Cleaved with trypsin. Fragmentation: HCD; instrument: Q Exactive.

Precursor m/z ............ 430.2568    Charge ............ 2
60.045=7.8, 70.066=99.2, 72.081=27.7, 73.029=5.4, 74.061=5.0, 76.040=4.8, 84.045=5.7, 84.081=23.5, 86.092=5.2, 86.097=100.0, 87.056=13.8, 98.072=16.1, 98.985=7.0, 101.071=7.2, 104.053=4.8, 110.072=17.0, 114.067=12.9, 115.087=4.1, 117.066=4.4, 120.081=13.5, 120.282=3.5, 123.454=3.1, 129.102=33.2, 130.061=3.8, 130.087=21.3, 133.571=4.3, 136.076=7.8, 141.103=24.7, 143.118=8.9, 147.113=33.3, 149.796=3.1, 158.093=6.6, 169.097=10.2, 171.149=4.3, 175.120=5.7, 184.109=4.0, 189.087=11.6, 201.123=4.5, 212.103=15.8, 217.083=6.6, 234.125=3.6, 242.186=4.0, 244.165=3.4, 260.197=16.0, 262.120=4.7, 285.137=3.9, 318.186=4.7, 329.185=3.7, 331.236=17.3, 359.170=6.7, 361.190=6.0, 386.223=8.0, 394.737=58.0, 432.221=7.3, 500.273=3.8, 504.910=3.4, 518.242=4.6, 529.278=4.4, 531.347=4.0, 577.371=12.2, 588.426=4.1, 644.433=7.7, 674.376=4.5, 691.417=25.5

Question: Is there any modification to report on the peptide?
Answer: Negative.

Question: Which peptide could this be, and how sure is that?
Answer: APNFVALK
ID confidence: confident, 99%

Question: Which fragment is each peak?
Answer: Imm-P (70.066) | Imm-V (72.081) | Imm-K-NH3 (84.081) | Imm-L/I (86.097) | Imm-N (87.056) | Imm-F (120.081) | y1-H2O (129.102) | y1-NH3 (130.087) | a2 (141.103) | y1 (147.113) | b2 (169.097) | int. PN-CO (184.109) | int. PN (212.103) | int. NF-CO (234.125) | y2-H2O (242.186) | y2 (260.197) | int. NF (262.120) | y3 (331.236) | int. PNF (359.170) | int. NFV (361.190) | y7-NH3++ (386.223) | y7++ (394.737) | int. NFVA (432.221) | b5 (529.278) | y5 (577.371) | y6 (691.417)

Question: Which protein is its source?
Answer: Elongation factor P (efp, E6MEV3, Pseudoramibacter alactolyticus), residues 125 to 132.